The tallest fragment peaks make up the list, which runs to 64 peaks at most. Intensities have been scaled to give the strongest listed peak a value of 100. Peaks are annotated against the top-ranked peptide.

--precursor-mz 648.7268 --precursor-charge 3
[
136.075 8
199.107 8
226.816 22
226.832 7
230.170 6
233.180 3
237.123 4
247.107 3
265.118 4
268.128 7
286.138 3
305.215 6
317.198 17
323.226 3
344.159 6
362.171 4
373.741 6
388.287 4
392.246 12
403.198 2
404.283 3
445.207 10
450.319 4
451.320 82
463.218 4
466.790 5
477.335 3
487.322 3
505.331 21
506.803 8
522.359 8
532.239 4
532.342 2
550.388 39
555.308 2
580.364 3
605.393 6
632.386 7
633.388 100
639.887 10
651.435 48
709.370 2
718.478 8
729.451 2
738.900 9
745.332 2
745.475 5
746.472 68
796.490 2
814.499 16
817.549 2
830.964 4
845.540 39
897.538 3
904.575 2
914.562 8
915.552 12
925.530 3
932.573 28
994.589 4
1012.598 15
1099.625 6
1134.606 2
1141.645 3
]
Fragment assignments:
451.320: y1+
550.388: y2+
651.435: y3+
814.499: y4+
915.552: y5+
1012.598: y6+
506.803: y6++
1099.625: y7+
392.246: b1+
505.331: b2+
633.388: b3+
746.472: b4+
845.540: b5+
932.573: b6+
796.490: y4-H2O+
897.538: y5-H2O+
994.589: y6-H2O+
487.322: b2-H2O+
729.451: b4-NH3+
914.562: b6-H2O+
477.335: a2+
605.393: a3+
718.478: a4+
817.549: a5+
904.575: a6+
199.107: int. PT
237.123: int. TY-CO
247.107: int. TY-H2O
265.118: int. TY
268.128: int. SPT-H2O
286.138: int. SPT
344.159: int. PTY-H2O
362.171: int. PTY
463.218: int. PTYT
136.075: immonium Y
305.215: intact tag
Candidates:
  [TMTpro]-SIQIVSPTYTVK[TMTpro], probability 99%
Mods: a TMTpro tag on the N-terminus and a TMTpro tag on K12
Calculated mass: 1943.1589 Da
Error: -0.1 ppm
Intensity explained: 79%
Neutral mass: 1943.159 Da
Order not shown by the fragments: none

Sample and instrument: Proteins were subjected to digestion with trypsin. Data acquired on Orbitrap Fusion Lumos.